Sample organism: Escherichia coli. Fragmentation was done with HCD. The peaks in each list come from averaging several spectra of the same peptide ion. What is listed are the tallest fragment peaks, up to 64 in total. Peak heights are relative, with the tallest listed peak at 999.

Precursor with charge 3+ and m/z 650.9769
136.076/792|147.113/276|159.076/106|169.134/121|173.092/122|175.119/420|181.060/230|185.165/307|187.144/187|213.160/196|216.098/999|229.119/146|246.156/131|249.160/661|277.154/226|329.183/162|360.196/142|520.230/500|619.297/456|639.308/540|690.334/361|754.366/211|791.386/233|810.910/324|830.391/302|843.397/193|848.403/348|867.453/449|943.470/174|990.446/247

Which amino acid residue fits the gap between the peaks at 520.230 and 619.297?
Observed 99.067, residue mass 99.068, matched to valine (V).

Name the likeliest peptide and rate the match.
YLVGHSDAM(+15.99)IGTAVC(+57.02)NAR (very strong)

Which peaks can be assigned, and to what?
175.119 = y1 | 246.156 = y2 | 360.196 = y3 | 520.230 = y4 | 619.297 = y5 | 690.334 = y6 | 791.386 = y7 | 848.403 = y8 | 277.154 = b2 | 843.397 = b8 | 830.391 = y8-H2O | 943.470 = y9-H2O | 249.160 = a2 | 159.076 = internal-GT | 173.092 = internal-TA | 185.165 = internal-LV-CO | 213.160 = internal-LV | 329.183 = internal-GTAV | 136.076 = immonium Y

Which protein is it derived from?
Cystathionine beta-lyase MetC (metC, P06721), residues 211 to 228.

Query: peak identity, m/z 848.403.
What appears at m/z 848.403 is y8, namely the last 8 residues (GTAVCNAR), charge 1+.

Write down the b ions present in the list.
b2 and b8.